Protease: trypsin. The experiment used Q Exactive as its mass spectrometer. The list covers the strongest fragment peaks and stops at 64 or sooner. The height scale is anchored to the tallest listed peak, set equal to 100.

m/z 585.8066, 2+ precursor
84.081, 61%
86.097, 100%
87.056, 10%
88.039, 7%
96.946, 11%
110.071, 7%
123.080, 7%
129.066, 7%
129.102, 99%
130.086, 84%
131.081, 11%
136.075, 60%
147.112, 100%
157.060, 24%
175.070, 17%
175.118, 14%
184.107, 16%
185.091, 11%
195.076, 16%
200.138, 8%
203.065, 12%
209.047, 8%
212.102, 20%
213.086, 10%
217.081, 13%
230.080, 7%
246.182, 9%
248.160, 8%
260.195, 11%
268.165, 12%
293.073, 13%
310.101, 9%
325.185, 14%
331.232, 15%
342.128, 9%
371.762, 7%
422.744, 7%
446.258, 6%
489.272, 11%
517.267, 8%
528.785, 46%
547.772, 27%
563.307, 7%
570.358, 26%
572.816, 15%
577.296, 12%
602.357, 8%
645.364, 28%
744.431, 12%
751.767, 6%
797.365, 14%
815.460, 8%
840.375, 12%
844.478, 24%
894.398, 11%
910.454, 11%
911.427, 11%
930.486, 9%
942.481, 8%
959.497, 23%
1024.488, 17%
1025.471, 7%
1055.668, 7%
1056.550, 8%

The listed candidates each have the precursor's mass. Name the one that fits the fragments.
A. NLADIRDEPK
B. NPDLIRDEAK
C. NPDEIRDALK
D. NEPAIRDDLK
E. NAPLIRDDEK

Choice C, NPDEIRDALK. Series b and y, matched ions: 4 for A, 8 for B, 14 for C, 6 for D and 4 for E.

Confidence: 99%
Annotation: 84.081 imm(K-NH3); 86.097 imm(L/I); 87.056 a1; 88.039 imm(D); 129.102 y1-H2O; 130.086 y1-NH3; 147.112 y1; 184.107 a2; 185.091 int(PD-CO); 195.076 b2-NH3; 212.102 b2; 213.086 int(PD); 260.195 y2; 310.101 b3-NH3; 331.232 y3; 342.128 int(PDE); 422.744 y7²⁺; 446.258 y4; 528.785 y9²⁺; 577.296 p-NH3²⁺; 602.357 y5; 840.375 b7; 844.478 y7; 894.398 b8-NH3; 911.427 b8; 942.481 y8-NH3; 959.497 y8; 1024.488 b9; 1056.550 y9